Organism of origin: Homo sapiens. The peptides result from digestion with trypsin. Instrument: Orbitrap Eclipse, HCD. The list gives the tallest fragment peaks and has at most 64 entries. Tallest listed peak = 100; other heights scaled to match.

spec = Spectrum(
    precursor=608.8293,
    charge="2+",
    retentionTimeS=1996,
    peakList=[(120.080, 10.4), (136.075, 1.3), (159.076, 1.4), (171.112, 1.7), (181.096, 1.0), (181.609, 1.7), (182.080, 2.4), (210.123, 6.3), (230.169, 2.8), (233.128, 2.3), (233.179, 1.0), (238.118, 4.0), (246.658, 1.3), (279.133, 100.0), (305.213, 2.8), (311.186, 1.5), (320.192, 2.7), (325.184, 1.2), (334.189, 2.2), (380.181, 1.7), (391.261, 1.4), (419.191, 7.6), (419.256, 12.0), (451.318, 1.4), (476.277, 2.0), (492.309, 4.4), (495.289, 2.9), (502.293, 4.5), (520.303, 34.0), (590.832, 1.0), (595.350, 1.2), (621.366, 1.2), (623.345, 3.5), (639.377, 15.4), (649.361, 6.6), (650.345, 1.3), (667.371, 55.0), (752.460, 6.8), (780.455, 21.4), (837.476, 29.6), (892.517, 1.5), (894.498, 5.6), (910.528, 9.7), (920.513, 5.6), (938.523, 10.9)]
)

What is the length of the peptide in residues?
A total of 8 residues.

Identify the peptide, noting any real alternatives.
[TMTpro]-NTFIGTPY - confident

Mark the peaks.
120.08	imm F
136.08	imm Y
159.08	int(GT)
171.11	int(IG)
182.08	y1
279.13	y2
305.21	tag ion
380.18	y3
391.26	a1
419.19	y4-H2O
419.26	b1
492.31	a2
502.29	b2-H2O
520.30	b2
639.38	a3
649.36	b3-H2O
650.35	b3-NH3
667.37	b3
752.46	a4
780.46	b4
837.48	b5
910.53	a6
920.51	b6-H2O
938.52	b6